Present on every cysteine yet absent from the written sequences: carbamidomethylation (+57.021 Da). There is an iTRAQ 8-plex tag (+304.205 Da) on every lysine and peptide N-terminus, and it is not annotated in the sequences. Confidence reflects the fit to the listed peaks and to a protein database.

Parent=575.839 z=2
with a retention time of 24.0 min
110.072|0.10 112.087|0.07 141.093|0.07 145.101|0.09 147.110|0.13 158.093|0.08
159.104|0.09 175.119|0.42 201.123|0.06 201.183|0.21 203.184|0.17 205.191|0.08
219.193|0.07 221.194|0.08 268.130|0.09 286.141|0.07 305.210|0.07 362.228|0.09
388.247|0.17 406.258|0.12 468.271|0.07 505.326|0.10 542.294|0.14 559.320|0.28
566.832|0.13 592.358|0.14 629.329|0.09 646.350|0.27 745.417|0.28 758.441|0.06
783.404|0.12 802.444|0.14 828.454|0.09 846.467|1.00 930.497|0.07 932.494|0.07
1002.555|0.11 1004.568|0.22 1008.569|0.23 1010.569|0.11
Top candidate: TVSPSTVR (good)
Calculated mass: 1149.6660 Da
Bonds covered: 4 of 7
Labelled peaks:
110.072|0.10[none] 112.087|0.07[immonium R-NH3] 141.093|0.07[none] 145.101|0.09[none] 147.110|0.13[none] 158.093|0.08[y1-NH3]
159.104|0.09[none] 175.119|0.42[y1] 201.123|0.06[none] 201.183|0.21[none] 203.184|0.17[none] 205.191|0.08[none]
219.193|0.07[none] 221.194|0.08[none] 268.130|0.09[internal PST-H2O] 286.141|0.07[internal PST] 305.210|0.07[whole tag] 362.228|0.09[none]
388.247|0.17[none] 406.258|0.12[b1] 468.271|0.07[none] 505.326|0.10[b2] 542.294|0.14[y5-NH3] 559.320|0.28[y5]
566.832|0.13[parent-H2O++] 592.358|0.14[b3] 629.329|0.09[y6-NH3] 646.350|0.27[y6] 745.417|0.28[y7] 758.441|0.06[none]
783.404|0.12[none] 802.444|0.14[none] 828.454|0.09[none] 846.467|1.00[none] 930.497|0.07[none] 932.494|0.07[none]
1002.555|0.11[none] 1004.568|0.22[none] 1008.569|0.23[none] 1010.569|0.11[none]

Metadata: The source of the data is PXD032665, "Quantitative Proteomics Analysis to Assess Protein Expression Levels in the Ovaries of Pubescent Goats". Species of origin: Capra hircus. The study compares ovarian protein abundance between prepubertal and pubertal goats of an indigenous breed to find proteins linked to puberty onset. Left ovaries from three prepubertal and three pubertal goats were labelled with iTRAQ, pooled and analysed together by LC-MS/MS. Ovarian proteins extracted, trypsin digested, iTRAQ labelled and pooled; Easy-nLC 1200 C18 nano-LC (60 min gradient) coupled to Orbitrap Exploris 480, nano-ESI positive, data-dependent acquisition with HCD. The sample: strain: Anhui white goat; material: ovary; itraq mix: prepubertal and pubertal ovaries. Enzyme used for proteolysis: trypsin.